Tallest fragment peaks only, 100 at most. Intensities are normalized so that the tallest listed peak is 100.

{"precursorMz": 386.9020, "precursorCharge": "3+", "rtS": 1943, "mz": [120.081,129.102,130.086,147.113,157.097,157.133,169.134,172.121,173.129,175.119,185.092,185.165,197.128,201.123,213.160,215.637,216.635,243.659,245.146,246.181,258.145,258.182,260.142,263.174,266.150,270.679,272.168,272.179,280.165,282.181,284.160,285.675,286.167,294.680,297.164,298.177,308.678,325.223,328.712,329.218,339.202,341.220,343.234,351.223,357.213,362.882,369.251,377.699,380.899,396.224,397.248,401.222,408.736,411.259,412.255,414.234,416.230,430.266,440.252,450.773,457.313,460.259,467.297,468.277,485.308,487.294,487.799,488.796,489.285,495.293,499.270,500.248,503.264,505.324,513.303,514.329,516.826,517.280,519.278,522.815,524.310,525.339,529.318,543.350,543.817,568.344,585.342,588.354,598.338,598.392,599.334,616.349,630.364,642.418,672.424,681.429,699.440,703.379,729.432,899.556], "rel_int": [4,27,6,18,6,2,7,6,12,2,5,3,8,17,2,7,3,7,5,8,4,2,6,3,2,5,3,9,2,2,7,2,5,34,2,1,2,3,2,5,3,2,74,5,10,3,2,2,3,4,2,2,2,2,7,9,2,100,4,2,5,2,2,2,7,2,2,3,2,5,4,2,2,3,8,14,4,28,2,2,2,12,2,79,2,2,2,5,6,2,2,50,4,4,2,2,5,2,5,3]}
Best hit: MKSLGVLSPVK
Confidence: 99%
PTMs: none
Molecular formula: C52H95N13O14S
Monoisotopic mass: 1157.6842 Da
Precursor mass error: -0.0 ppm
Matched intensity: 76%
Explained peaks: 129.10 y1-H2O, 130.09 y1-NH3, 147.11 y1, 157.10 internal GV, 169.13 internal PV-CO, 172.12 y3²⁺, 173.13 internal SL-CO, 185.09 internal SP, 185.17 internal VL-CO, 197.13 internal PV, 201.12 internal SL, 213.16 internal VL, 215.64 y4²⁺, 246.18 y2, 258.15 internal SLG, 260.14 b2, 263.17 y5-H2O²⁺, 266.15 internal SPV-H2O, 272.18 y5²⁺, 280.17 internal LSP-H2O, 284.16 internal SPV, 298.18 internal LSP, 308.68 b6²⁺, 325.22 y3-H2O, 329.22 internal KSL, 341.22 y7-H2O²⁺, 343.23 y3, 357.21 internal SLGV, 380.90 precursor-H2O³⁺, 408.74 b8²⁺, 412.26 y4-H2O, 430.27 y4, 460.26 b4, 489.29 a5, 499.27 b5-H2O, 500.25 b5-NH3, 505.32 y10-H2O²⁺, 514.33 y10²⁺, 517.28 b5, 525.34 y5-H2O, 543.35 y5, 588.35 a6, 598.34 b6-H2O, 616.35 b6, 642.42 y6, 681.43 y7-H2O, 699.44 y7, 729.43 b7, 899.56 y9

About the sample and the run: Sample details: run type: standard. Fragmentation was carried out by HCD. Origin: chemical peptide synthesis.